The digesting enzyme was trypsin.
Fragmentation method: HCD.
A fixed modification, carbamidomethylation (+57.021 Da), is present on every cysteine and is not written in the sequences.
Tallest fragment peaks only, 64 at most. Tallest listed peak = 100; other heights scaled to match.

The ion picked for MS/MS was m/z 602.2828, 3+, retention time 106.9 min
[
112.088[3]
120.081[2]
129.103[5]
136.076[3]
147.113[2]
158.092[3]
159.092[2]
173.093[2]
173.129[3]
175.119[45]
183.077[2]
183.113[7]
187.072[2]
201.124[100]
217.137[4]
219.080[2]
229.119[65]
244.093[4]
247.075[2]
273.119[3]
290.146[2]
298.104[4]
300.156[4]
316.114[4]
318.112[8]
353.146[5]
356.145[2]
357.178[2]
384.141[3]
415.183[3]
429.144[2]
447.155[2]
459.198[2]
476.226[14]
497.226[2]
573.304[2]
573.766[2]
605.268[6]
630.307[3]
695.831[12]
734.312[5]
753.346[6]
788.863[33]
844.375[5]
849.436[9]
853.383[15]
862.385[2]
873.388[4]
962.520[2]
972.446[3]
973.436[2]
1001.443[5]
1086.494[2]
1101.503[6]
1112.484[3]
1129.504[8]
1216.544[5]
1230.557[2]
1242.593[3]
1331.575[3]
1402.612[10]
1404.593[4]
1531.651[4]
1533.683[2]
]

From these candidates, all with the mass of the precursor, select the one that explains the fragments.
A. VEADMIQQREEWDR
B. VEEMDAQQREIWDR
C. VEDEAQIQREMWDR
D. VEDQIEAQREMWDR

The answer is A.

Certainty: confident
Labelled peaks:
  112.09 imm(R-NH3)
  158.09 y1-NH3+
  159.09 imm(W)
  175.12 y1+
  187.07 int(AD)
  201.12 a2+
  219.08 int(DM-CO)
  229.12 b2+
  247.08 int(DM)
  273.12 y2-NH3+
  290.15 y2+
  298.10 int(EAD-H2O)
  300.16 b3+
  316.11 int(EAD)
  318.11 int(ADM)
  415.18 b4+
  447.16 int(EADM)
  459.20 y3-NH3+
  476.23 y3+
  573.77 y8++
  605.27 y4+
  630.31 y9++
  695.83 y10++
  734.31 y5+
  753.35 y11++
  788.86 y12++
  844.38 y13-H2O++
  853.38 y13++
  873.39 y6-NH3+
  1001.44 y7-NH3+
  1129.50 y8-NH3+
  1242.59 y9-NH3+